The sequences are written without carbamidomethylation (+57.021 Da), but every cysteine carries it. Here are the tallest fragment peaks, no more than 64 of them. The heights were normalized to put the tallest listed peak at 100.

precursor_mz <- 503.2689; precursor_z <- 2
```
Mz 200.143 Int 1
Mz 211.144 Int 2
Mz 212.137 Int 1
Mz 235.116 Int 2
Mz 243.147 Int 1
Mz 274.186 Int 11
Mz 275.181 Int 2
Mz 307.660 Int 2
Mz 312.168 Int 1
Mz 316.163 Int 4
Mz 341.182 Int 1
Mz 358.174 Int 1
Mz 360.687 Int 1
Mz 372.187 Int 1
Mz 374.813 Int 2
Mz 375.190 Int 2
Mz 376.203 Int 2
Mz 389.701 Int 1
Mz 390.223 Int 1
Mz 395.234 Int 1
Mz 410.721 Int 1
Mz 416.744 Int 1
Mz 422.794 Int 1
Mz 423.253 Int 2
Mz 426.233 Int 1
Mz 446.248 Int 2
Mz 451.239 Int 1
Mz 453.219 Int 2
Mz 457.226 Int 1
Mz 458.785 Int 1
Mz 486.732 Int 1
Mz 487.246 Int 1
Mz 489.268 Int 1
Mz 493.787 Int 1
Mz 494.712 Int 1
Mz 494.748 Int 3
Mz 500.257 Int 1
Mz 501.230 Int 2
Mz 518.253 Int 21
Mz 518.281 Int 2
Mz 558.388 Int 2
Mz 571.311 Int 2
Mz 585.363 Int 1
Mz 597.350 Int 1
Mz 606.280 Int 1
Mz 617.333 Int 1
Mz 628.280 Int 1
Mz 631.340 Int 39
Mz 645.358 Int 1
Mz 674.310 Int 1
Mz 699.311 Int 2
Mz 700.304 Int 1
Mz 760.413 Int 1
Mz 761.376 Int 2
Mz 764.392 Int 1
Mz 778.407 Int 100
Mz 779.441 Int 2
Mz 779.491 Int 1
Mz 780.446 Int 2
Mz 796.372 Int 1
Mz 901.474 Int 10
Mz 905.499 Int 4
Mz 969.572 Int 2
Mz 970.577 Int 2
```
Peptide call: NIFIEDVR
Estimated probability: 99%
Mass error: -5.8 ppm
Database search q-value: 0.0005
Species: Caulobacter vibrioides
Neutral mass: 1004.523 Da
Stretches of unproven order: V7-R8
Annotated peaks: 274.186 is y2+, 307.660 is y5-NH3++, 358.174 is b3-NH3+, 372.187 is y3-NH3+, 446.248 is y7++, 457.226 is internal IEDV, 501.230 is y4-NH3+, 518.253 is y4+, 617.333 is b5+, 631.340 is y5+, 761.376 is y6-NH3+, 778.407 is y6+

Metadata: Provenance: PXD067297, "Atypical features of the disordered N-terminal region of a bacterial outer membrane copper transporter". The sample material stems from Caulobacter vibrioides NA1000. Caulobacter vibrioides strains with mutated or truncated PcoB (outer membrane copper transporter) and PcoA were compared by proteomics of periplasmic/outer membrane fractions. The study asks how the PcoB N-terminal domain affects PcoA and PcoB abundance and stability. Conditions of this sample: strain: NA1000; medium: PYE. Digestion enzyme: trypsin. Acquired on timsTOF Pro.